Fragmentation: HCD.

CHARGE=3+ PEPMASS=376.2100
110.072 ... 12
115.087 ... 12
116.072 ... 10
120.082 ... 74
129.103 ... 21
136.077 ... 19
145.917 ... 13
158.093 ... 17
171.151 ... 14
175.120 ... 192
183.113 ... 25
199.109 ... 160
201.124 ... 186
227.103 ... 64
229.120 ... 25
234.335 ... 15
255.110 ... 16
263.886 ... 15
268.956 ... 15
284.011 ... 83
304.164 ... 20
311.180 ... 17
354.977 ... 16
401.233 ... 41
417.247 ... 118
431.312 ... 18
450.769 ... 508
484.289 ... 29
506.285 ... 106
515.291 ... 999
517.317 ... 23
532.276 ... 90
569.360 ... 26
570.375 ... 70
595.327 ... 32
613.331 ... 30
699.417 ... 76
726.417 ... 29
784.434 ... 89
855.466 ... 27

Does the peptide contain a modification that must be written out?
No modifications to list.

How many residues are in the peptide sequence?
A total of 9 residues.

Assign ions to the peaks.
ion	m/z
y1+ +R	175.120
y2+ +E	304.164
y3+ +L	417.247
y4+ +D	532.276
y6++ +LR	401.233
y7++ +V	450.769
y8++ +E	515.291
b2+ +PE	227.103
y1-NH3+	158.093
y6-NH3+	784.434
y8-H2O++	506.285
a2+	199.109
internal EV-CO	201.124
internal EV	229.120
internal VLRD	484.289

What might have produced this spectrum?
PEVLRDLER
ID confidence: 90%

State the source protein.
BLOC-1-related complex subunit 6 (BORCS6, Q96GS4), residues 258 to 266.

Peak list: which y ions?
y1, y2, y3, y4, y6, y7 and y8.

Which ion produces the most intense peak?
It is y8++ at m/z 515.291: the last 8 residues (EVLRDLER), charge 2+.

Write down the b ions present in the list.
b2.